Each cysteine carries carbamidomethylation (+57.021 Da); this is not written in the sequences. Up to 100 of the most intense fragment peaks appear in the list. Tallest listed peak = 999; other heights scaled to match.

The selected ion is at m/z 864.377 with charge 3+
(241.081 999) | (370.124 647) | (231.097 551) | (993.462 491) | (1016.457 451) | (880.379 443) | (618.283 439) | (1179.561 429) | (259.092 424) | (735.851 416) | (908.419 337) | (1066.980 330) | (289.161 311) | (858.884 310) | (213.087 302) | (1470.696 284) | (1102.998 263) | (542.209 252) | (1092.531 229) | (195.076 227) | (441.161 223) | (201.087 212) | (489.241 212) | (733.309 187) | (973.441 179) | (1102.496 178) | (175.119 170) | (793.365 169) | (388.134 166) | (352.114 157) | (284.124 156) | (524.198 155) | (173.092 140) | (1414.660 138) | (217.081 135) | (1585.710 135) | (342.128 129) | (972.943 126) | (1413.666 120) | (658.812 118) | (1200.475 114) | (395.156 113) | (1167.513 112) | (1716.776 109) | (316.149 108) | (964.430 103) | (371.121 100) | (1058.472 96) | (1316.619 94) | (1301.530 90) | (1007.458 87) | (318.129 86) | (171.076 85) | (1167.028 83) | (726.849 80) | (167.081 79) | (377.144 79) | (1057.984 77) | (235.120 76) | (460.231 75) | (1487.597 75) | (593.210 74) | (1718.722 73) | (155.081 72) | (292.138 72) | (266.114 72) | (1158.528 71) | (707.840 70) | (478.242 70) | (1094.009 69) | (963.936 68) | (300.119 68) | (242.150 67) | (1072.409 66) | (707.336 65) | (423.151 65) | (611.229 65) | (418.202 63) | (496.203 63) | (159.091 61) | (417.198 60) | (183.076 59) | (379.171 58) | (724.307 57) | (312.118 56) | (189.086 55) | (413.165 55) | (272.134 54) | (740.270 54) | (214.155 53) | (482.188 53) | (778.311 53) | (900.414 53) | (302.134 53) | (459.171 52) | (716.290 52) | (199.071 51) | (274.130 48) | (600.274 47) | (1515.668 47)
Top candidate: EEEATSEVMDGPHSVIFDEAENR
Posterior probability: 99%
Close rivals: -
Modifications: none
Monoisotopic mass: 2590.1129 Da
Bond coverage: 21 of 22
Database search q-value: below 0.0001
Species: Ruegeria pomeroyi
Matched peaks:
ion	m/z
int GP	155.081
int TS-H2O	171.076
int AT	173.092
y1	175.119
int EA-H2O	183.076
int TS	189.086
int SE-H2O	199.071
int EA	201.087
int SE	217.081
a2	231.097
int PH	235.120
b2-H2O	241.081
b2	259.092
y2-NH3	272.134
int EAT-H2O	284.124
y2	289.161
int GPH	292.138
int TSE-H2O	300.119
int EAT	302.134
int SEV	316.149
int TSE	318.129
b3-H2O	370.124
int GPHS	379.171
b3	388.134
int TSEV	417.198
y3	418.202
b4-H2O	441.161
b4	459.171
y4	489.241
b5-H2O	542.209
y5-H2O	600.274
y5	618.283
y11²⁺	658.812
y12²⁺	707.336
y12²⁺ isotope	707.840
y13-H2O²⁺	726.849
y6	733.309
y13²⁺	735.851
y14²⁺	793.365
y15²⁺	858.884
y7	880.379
y16²⁺	908.419
y17-H2O²⁺	963.936
y17-NH3²⁺	964.430
y17²⁺	972.943
y17²⁺ isotope	973.441
y8	993.462
y18-H2O²⁺	1007.458
y18²⁺	1016.457
y19-NH3²⁺	1058.472
y19²⁺	1066.980
y9	1092.531
y20²⁺	1102.496
y20²⁺ isotope	1102.998
y21²⁺	1167.028
y10	1179.561
y11	1316.619
y12	1413.666
y12 isotope	1414.660
y13	1470.696
y14	1585.710

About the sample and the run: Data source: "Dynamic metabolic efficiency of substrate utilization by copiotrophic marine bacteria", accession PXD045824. The study covers Alteromonas macleodii and Ruegeria pomeroyi DSS-3. For digestion, trypsin was used. Spectra from Orbitrap Fusion.